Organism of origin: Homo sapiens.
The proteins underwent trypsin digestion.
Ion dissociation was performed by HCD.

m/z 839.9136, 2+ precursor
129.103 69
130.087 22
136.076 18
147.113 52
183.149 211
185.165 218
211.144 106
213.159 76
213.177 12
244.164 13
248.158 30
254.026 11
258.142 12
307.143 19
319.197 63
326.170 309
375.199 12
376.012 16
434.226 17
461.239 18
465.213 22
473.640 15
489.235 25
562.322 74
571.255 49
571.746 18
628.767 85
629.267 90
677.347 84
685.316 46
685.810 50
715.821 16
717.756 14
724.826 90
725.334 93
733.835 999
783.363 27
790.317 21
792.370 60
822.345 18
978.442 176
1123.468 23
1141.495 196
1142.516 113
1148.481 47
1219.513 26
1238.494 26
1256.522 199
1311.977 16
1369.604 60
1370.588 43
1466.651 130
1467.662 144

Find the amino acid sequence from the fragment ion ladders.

The precursor has m/z 839.9136 and charge 2+, which gives a neutral mass of 1677.813 Da.

In the y series, reading runs from the C-terminus and begins at water plus a proton (19.018):
y1 147.113: +128.095 = K
y2 248.158: +101.045 = T
y3 319.197: +71.039 = A
y4 434.226: +115.029 = tentatively D
y5 562.322: +128.096 = K
y6 677.347: +115.025 = D
y7 792.370: +115.023 = D
y ion 978.442: +186.072 = a gap that could be W, or A + D, or E + G
y ion 1141.495: +163.053 = Y
y ion 1256.522: +115.027 = D
y ion 1369.604: +113.082 = L/I
y ion 1466.651: +97.047 = P
What remains between the final y ion and the whole peptide (MH+)? 212.17 = a gap that could be L/I + V

These steps get as far as (212.17 Da)PLDY(186.072 Da)DDK(115.029 Da)ATK, leaving the gaps open. Each L may be isoleucine.

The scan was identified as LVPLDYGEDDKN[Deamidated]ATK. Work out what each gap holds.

212.17: LV, 212.152 by calculation
186.072: GE, 186.064 by calculation
115.029: N[Deamidated], 115.027 by calculation
The whole peptide comes to 1677.810 Da, against 1677.813 measured.

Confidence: 0.99
Peak labels: 147.113 y1 | 248.158 y2 | 319.197 y3 | 434.226 y4 | 562.322 y5 | 677.347 y6 | 792.370 y7 | 978.442 y9 | 1141.495 y10 | 571.255 y10++ | 1256.522 y11 | 628.767 y11++ | 1369.604 y12 | 685.316 y12++ | 1466.651 y13 | 733.835 y13++ | 783.363 y14++ | 213.159 b2 | 129.103 y1-H2O | 130.087 y1-NH3 | 1123.468 y10-H2O | 1238.494 y11-H2O | 724.826 y13-H2O++ | 725.334 y13-NH3++ | 185.165 a2 | 183.149 int PL-CO | 211.144 int PL | 326.170 int PLD | 489.235 int PLDY | 136.076 imm(Y) | 629.267 y11++ isotope | 1467.662 y13 isotope